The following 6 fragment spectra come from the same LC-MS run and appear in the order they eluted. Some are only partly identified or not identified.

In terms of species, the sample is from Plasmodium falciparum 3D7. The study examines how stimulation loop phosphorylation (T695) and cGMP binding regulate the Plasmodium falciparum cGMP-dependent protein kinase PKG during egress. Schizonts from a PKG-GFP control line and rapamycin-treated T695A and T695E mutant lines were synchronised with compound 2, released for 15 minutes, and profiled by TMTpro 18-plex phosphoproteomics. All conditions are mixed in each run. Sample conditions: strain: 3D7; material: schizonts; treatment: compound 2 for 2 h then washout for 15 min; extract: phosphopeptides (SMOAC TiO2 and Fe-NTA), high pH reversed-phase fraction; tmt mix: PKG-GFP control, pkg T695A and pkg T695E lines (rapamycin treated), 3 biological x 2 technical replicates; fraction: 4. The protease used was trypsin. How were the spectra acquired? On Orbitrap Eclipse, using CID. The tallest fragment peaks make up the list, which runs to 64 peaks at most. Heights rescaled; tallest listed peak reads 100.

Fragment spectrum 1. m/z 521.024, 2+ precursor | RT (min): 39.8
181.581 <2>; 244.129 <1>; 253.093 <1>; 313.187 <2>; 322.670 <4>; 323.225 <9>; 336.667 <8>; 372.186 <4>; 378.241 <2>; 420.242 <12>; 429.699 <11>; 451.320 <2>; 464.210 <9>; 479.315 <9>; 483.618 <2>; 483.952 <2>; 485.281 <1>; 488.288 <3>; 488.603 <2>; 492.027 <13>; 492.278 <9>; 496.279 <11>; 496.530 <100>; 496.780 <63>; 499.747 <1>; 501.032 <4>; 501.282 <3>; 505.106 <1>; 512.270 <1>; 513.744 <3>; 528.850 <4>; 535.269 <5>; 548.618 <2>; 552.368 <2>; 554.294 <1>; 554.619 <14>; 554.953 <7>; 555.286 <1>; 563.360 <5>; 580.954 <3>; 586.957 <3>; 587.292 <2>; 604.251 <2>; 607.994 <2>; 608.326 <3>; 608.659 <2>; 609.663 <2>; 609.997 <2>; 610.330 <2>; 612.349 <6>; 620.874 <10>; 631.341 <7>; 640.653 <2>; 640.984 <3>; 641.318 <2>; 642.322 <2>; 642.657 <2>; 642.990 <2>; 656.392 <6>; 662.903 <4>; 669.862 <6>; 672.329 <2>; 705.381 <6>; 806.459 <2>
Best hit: unidentified

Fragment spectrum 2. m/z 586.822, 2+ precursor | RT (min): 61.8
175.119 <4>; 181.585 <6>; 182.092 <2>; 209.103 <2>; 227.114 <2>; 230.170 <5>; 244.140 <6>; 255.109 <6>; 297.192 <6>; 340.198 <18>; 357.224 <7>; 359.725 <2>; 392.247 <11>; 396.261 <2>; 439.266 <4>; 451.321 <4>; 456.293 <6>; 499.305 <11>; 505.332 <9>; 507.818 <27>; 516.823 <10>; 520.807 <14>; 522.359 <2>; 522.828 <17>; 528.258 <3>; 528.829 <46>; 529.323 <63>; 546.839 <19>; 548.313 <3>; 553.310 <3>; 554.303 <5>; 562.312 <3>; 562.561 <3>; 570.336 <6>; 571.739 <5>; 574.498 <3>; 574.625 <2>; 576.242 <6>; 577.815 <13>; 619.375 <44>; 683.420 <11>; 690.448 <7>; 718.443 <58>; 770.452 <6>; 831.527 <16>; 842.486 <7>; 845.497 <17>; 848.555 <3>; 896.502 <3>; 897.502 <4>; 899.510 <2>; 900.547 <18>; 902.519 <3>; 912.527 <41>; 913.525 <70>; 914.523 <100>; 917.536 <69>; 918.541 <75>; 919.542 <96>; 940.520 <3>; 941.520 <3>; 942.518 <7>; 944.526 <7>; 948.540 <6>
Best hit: [TMTpro]-SLNVIS[Phospho]R
Confidence: low
Other candidates: [TMTpro]-SLNVLS[Phospho]R (low)
Peak assignments for the first candidate: 718.44: b4, 619.38: b3, 900.55: b6-H3PO4, 831.53: b5, 577.82: p-H2O++, 392.25: b1, 683.42: y6-H3PO4, 505.33: b2, 690.45: a4, 357.22: y3-H3PO4, 456.29: y4-H3PO4, 570.34: y5-H3PO4, 244.14: y2-H3PO4, 175.12: y1

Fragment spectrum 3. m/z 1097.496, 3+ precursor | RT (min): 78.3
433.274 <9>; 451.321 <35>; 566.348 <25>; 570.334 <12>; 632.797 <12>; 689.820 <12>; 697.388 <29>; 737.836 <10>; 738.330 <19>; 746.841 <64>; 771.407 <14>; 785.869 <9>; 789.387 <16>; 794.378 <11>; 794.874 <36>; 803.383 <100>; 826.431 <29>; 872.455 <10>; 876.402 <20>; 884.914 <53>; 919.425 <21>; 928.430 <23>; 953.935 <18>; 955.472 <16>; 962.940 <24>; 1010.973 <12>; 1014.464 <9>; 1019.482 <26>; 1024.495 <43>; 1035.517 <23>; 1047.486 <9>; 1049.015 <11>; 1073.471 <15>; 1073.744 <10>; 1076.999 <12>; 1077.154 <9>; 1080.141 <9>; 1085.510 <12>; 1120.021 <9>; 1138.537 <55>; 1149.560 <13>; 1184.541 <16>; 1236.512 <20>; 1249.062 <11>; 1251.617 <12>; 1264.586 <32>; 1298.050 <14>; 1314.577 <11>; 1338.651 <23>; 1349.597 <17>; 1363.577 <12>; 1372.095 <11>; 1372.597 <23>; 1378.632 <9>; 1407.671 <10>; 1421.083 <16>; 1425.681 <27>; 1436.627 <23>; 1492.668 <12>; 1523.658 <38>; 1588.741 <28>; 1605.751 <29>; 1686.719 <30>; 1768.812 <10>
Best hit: none found

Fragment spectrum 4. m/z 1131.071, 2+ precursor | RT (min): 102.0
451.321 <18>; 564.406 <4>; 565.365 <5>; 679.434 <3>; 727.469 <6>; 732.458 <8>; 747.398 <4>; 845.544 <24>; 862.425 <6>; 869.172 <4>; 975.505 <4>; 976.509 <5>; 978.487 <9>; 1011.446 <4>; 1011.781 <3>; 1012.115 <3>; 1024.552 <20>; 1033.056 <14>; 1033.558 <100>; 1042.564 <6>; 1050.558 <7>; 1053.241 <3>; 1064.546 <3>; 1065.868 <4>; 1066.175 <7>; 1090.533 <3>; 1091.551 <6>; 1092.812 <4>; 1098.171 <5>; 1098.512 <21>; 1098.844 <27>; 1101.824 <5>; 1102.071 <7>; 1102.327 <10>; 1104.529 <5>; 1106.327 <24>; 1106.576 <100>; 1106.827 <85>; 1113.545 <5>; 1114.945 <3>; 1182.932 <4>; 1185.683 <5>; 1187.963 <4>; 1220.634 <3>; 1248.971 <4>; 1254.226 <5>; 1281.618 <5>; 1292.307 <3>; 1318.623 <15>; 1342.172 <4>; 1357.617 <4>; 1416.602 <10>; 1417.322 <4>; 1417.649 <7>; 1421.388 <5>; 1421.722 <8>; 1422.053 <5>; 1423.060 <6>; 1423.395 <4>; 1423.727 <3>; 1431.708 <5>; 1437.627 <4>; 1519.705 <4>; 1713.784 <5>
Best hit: [TMTpro]-LNSILPQDNS[Phospho]DDNK[TMTpro]
Confidence: high
Other candidates: none found
Mods: a TMTpro tag on the N-terminus, phosphorylation on S10 and a TMTpro tag on K14 | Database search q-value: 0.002 | Protein: TFIIS N-terminal domain-containing protein (PF3D7_0905800, Q8I391) | Location: 143-156 | Stretches of unproven order: L1-I4, P6-D8, N9-D12
Peak assignments: 845.54: b5, 451.32: y1, 1318.62: y9-H3PO4, 1416.60: y9, 978.49: y6-H3PO4, 732.46: b4, 565.37: y2, 1185.68: b8, 1431.71: y10-H3PO4

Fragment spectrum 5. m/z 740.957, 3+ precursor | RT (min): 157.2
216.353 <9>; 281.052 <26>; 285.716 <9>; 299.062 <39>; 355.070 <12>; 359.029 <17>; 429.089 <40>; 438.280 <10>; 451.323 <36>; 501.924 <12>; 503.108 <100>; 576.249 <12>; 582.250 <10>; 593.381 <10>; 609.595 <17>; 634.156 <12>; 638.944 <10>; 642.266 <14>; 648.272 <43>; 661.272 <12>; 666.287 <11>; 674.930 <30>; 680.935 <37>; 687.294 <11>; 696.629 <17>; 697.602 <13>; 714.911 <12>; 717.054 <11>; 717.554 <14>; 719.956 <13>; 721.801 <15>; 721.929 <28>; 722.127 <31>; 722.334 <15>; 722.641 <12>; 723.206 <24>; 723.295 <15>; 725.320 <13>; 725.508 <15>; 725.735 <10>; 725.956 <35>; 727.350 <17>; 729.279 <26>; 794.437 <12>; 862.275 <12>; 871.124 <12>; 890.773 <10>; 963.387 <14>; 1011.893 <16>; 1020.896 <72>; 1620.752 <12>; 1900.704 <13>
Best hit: unknown

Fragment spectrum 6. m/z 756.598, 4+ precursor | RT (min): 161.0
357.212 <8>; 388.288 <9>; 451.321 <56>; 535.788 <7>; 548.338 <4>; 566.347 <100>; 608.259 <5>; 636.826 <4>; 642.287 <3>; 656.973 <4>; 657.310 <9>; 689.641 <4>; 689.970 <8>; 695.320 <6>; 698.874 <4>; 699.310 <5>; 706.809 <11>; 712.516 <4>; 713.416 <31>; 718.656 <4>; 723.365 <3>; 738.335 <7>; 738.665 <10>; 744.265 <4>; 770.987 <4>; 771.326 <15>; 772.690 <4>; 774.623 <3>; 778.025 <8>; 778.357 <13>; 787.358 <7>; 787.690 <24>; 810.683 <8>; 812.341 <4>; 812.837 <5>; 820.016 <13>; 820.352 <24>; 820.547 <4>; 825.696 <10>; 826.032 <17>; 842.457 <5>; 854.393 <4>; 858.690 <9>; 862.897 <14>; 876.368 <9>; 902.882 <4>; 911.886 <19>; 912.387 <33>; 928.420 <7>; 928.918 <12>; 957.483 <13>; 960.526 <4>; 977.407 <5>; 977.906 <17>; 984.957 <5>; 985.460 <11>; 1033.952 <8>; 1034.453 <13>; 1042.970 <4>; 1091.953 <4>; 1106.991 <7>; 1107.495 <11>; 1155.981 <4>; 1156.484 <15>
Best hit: unknown